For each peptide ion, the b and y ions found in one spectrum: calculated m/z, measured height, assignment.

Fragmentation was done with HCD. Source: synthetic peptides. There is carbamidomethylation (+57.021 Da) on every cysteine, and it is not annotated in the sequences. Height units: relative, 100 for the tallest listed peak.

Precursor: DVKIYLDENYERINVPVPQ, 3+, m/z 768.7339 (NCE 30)
1031.0363;4 (b17 2+)
981.5020;4 (y16 2+)
932.9756;8 (b15 2+)
924.9600;2 (y15 2+)
883.4414;7 (b14 2+)
826.4199;2 (b13 2+)
769.8779;1 (b12 2+)
619.3450;2 (b5)
456.2816;5 (b4)
440.2504;2 (y4)
343.1976;2 (y3)
244.1292;100 (y2)
147.0764;16 (y1)

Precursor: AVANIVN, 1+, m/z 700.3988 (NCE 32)
568.3453;10 (b6)
469.2769;85 (b5)
356.1928;100 (b4)
345.2133;4 (y3)
242.1499;27 (b3)
232.1292;21 (y2)
171.1128;42 (b2)
133.0608;5 (y1)

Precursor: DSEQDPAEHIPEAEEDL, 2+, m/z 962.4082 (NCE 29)
1419.6023;15 (b13)
1349.6219;48 (y12)
1348.5652;23 (b12)
1219.5226;13 (b11)
1122.4698;100 (b10)
1052.4895;10 (y9)
1009.3857;66 (b9)
915.4305;10 (y8)
872.3268;25 (b8)
802.3465;82 (y7)
774.8260;12 (b14 2+)
710.3047;11 (b13 2+)
674.7862;7 (b12 2+)
672.2471;9 (b6)
576.2512;7 (y5)
575.1943;49 (b5)
505.2140;8 (y4)
460.1674;24 (b4)
376.1714;17 (y3)
332.1089;29 (b3)
247.1288;51 (y2)
203.0663;24 (b2)
132.1019;40 (y1)

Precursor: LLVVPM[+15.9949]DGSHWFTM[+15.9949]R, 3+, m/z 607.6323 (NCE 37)
1396.5773;2 (y11)
1152.4891;7 (y9)
1037.4622;6 (y8)
980.4407;2 (y7)
893.4087;6 (y6)
756.3497;13 (y5)
748.3265;2 (y12 2+)
698.7923;34 (y11 2+)
650.2659;8 (y10 2+)
576.7482;5 (y9 2+)
570.2704;13 (y4)
519.2347;8 (y8 2+)
447.2080;4 (y6 2+)
423.2020;6 (y3)
326.2438;24 (b3)
322.1544;3 (y2)
227.1754;100 (b2)
175.1190;10 (y1)

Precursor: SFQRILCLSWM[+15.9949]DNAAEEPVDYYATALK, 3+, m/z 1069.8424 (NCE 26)
1809.8411;1 (b15)
1769.8229;3 (y16)
1738.8040;3 (b14)
1667.7668;1 (b13)
1654.7959;2 (y15)
1553.7239;2 (b12)
1540.7529;6 (y14)
1469.7158;27 (y13)
1438.6970;5 (b11)
1398.6787;29 (y12)
1291.6616;14 (b10)
1269.6361;31 (y11)
1140.5935;100 (y10)
1105.5823;22 (b9)
1043.5408;6 (y9)
1018.5502;40 (b8)
969.9455;2 (b16 2+)
944.4724;15 (y8)
905.4662;11 (b7)
869.9056;26 (b14 2+)
834.3871;1 (b13 2+)
829.4454;12 (y7)
777.3656;2 (b12 2+)
745.4355;37 (b6)
719.8521;2 (b11 2+)
666.3821;11 (y6)
635.3217;1 (y11 2+)
632.3515;11 (b5)
570.8004;21 (y10 2+)
519.2674;9 (b4)
503.3188;13 (y5)
432.2816;11 (y4)
331.2340;8 (y3)
260.1969;3 (y2)
235.1077;2 (b2)
147.1128;4 (y1)

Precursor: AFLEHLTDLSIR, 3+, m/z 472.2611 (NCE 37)
1083.5793;7 (y9)
954.5367;20 (y8)
817.4778;87 (y7)
704.3937;100 (y6)
672.3695;3 (y11 2+)
603.3461;28 (y5)
598.8353;5 (y10 2+)
598.2984;2 (b5)
542.2933;4 (y9 2+)
488.3191;73 (y4)
477.7720;38 (y8 2+)
375.2350;24 (y3)
288.2030;5 (y2)
219.1128;16 (b2)
175.1190;28 (y1)

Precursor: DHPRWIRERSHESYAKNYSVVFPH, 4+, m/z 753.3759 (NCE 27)
920.1248;100 (b22 3+)
871.1019;40 (b21 3+)
838.0792;20 (b20 3+)
776.0457;20 (b18 3+)
721.6912;10 (b17 3+)
685.3668;10 (y6)
683.9974;30 (y17 3+)
683.6769;30 (b16 3+)
400.1979;20 (y3)
253.1295;70 (y2)
156.0768;40 (y1)

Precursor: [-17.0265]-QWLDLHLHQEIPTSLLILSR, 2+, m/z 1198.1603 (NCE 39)
1757.0068;7 (y15)
1619.9479;29 (y14)
1506.8639;82 (y13)
1396.7008;13 (b11)
1369.8049;47 (y12)
1283.6167;22 (b10)
1241.7463;40 (y11)
1154.5741;13 (b9)
1112.7037;28 (y10)
1026.5156;16 (b8)
999.6197;95 (y9)
889.4567;27 (b7)
801.5193;6 (y7)
776.3726;82 (b6)
753.9355;6 (y13 2+)
698.8541;5 (b11 2+)
642.3120;12 (b10 2+)
639.3137;9 (b5)
601.4032;12 (y5)
526.2296;100 (b4)
488.3191;12 (y4)
411.2027;35 (b3)
375.2350;21 (y3)
298.1186;25 (b2)
262.1510;11 (y2)
175.1190;53 (y1)

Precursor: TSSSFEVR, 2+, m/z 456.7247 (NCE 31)
811.3945;28 (y7)
724.3624;100 (y6)
637.3304;39 (y5)
550.2984;27 (y4)
403.2299;19 (y3)
275.6528;3 (y4 2+)
274.1874;31 (y2)
189.0870;29 (b2)
175.1190;15 (y1)

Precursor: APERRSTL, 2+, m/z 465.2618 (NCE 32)
476.2827;13 (y4)
429.7432;27 (y7 2+)
399.7145;33 (b7 2+)
349.1906;20 (b6 2+)
316.6956;100 (y5 2+)
305.6746;20 (b5 2+)
233.1496;7 (y2)
169.0972;13 (b2)
132.1019;13 (y1)

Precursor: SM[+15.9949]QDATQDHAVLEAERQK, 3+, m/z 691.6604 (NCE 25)
972.5472;4 (y8)
919.9532;100 (y16 2+)
873.4789;8 (y7)
855.9239;49 (y15 2+)
798.4105;26 (y14 2+)
762.8919;25 (y13 2+)
760.3948;4 (y6)
712.3680;8 (y12 2+)
648.3387;4 (y11 2+)
631.3522;4 (y5)
590.8253;6 (y10 2+)
549.1973;4 (b5)
478.1602;8 (b4)
363.1333;4 (b3)
235.0747;28 (b2)

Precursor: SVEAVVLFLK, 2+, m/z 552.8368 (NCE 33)
918.5659;100 (y8)
789.5233;45 (y7)
718.4861;30 (y6)
619.4178;43 (y5)
520.3494;37 (y4)
486.2558;4 (b5)
407.2653;35 (y3)
387.1874;14 (b4)
359.7467;1 (y6 2+)
316.1503;21 (b3)
260.1969;16 (y2)
187.1077;66 (b2)
147.1128;10 (y1)

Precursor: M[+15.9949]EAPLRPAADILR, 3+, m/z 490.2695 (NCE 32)
755.4410;17 (y7)
661.3830;17 (y12 2+)
658.3882;1 (y6)
596.8617;53 (y11 2+)
587.3511;2 (y5)
561.3431;100 (y10 2+)
516.3140;2 (y4)
512.8167;6 (y9 2+)
401.2871;15 (y3)
378.2242;2 (y7 2+)
348.1224;7 (b3)
288.2030;1 (y2)
277.0853;11 (b2)
175.1190;9 (y1)

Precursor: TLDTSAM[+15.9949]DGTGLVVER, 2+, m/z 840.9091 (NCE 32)
1466.6792;33 (y14)
1351.6522;17 (y13)
1250.6045;38 (y12)
1163.5725;33 (y11)
1092.5354;53 (y10)
945.5000;81 (y9)
830.4730;100 (y8)
773.4516;16 (y7)
672.4039;40 (y6)
615.3824;10 (y5)
546.7713;9 (y10 2+)
518.2457;7 (b5)
502.2984;44 (y4)
431.2137;12 (b4)
403.2299;46 (y3)
330.1660;45 (b3)
304.1616;26 (y2)
215.1390;45 (b2)
175.1190;47 (y1)